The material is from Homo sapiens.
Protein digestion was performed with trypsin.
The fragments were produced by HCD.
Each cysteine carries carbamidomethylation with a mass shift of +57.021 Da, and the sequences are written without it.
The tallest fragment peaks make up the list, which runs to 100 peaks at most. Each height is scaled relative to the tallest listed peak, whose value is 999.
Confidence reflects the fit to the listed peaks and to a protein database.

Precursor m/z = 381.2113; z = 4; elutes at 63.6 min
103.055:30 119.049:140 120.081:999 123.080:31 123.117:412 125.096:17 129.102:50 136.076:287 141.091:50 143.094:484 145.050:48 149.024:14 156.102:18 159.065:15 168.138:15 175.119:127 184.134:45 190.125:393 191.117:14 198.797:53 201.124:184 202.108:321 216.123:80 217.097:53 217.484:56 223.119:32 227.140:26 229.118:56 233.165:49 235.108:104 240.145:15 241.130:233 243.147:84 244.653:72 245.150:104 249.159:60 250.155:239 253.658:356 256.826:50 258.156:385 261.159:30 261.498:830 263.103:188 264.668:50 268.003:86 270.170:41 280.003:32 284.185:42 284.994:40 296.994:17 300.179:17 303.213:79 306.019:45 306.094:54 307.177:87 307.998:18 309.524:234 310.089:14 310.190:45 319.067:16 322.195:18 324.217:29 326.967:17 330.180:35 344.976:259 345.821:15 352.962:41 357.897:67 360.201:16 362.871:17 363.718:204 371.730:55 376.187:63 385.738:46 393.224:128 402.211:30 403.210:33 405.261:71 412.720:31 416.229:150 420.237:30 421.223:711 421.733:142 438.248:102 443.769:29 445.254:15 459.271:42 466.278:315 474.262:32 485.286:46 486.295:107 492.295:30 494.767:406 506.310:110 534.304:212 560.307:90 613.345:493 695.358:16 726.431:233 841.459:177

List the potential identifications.
* TRYIFDLFYKR (99%)

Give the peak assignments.
120.081 → imm F
136.076 → imm Y
175.119 → y1
201.124 → DL-28 internal
202.108 → b3-18^2+
229.118 → DL internal
233.165 → IF-28 internal
235.108 → FD-28 internal
240.145 → b2-18
241.130 → b2-17
258.156 → b2
261.159 → IF internal
263.103 → FD internal
303.213 → y2
307.177 → y4^2+
330.180 → y7^3+
363.718 → y5^2+
376.187 → IFD internal
393.224 → a3
403.210 → b3-18
412.720 → y6-17^2+
421.223 → b3
466.278 → y3
474.262 → y10^3+
494.767 → y7^2+
506.310 → a4
534.304 → b4
613.345 → y4
726.431 → y5
841.459 → y6

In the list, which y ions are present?
y1, y2, y3, y4, y5, y6, y7 and y10.

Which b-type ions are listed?
b2, b3 and b4.

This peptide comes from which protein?
Protein BUD31 homolog (BUD31, P41223), residues 57 to 67.

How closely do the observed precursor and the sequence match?
The calculated m/z is 381.2108, so the error is +1.4 ppm.